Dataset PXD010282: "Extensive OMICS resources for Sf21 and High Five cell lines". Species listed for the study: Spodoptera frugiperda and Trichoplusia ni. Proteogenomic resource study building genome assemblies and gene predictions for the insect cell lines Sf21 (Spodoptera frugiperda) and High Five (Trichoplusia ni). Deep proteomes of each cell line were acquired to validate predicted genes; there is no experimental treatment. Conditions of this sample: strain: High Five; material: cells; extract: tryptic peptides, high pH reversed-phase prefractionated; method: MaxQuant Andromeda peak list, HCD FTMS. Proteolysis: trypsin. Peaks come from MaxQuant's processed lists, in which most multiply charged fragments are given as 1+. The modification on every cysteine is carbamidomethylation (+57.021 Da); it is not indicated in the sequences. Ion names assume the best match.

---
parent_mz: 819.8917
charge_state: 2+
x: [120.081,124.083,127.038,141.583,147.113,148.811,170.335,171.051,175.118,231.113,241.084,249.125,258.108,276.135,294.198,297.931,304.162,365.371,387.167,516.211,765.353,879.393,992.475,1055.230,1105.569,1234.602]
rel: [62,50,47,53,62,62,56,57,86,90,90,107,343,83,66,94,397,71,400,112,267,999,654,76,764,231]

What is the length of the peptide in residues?
13 residues in total.

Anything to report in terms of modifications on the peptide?
None to report.

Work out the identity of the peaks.
y1 +R = 175.12; y2 +E = 304.16; y6 = 765.35; y7 +N = 879.39; y8 +I = 992.48; y9 +L = 1105.57; y10 +E = 1234.60; b3-H2O = 387.17; b4-H2O = 516.21; a2 = 249.13; internal-QE = 258.11; internal-FQ = 276.14; Imm-F = 120.08

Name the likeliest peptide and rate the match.
EFQELINFQADER, probability 98%

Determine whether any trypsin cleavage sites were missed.
No, none.

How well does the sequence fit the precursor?
The computed m/z is 819.8916; the error is therefore +0.2 ppm.